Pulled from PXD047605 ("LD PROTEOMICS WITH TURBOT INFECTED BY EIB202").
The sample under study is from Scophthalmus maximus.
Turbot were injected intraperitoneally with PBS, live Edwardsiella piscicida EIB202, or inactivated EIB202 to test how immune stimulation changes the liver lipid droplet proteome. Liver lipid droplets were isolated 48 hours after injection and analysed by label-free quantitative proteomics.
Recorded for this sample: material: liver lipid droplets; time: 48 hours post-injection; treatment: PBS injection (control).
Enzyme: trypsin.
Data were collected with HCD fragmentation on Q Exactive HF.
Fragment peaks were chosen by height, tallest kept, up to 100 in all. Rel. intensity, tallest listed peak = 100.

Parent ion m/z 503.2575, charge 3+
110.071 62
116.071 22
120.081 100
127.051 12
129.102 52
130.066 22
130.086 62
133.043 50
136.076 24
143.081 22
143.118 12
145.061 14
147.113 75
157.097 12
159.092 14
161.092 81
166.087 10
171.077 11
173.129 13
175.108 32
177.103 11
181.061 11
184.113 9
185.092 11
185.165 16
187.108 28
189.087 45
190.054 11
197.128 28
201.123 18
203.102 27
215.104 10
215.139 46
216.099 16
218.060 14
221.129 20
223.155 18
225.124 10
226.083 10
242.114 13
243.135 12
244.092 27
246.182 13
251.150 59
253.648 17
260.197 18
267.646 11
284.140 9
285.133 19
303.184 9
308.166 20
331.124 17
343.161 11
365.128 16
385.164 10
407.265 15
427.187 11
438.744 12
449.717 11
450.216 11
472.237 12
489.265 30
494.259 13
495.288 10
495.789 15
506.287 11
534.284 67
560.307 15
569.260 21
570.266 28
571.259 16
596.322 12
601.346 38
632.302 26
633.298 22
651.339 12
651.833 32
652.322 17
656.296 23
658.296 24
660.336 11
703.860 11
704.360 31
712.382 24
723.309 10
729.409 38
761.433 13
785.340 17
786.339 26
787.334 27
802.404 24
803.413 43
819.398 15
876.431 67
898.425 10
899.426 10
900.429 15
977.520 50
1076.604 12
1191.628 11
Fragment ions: 110.071 = imm. H | 120.081 = imm. F | 129.102 = y1-H2O | 130.086 = y1-NH3 | 147.113 = y1 | 161.092 = a2 | 171.077 = b2-H2O | 189.087 = b2 | 260.197 = y2 | 331.124 = int SQD | 343.161 = int QDV | 407.265 = y3 | 438.744 = y7(2+) | 489.265 = y8(2+) | 596.322 = y10(2+) | 601.346 = y5 | 651.339 = y11-H2O(2+) | 651.833 = y11-NH3(2+) | 660.336 = y11(2+) | 703.860 = y12(2+) | 712.382 = y6-NH3 | 729.409 = y6 | 977.520 = y8 | 1076.604 = y9 | 1191.628 = y10
Candidate peptides:
1. TSQDVTFQGHFLK (confidence 50%)
2. TSQDVTFQGHFIK (confidence 50%)
These differ only by I and L, which have the same mass.
Probable co-eluting peptide: ELC(+57.02)GFLESPHC(+57.02)R/3 at m/z 502.23, with 243.135 = b2 | 569.260 = y4 | 656.296 = y5 | 785.340 = y6 | 898.425 = y7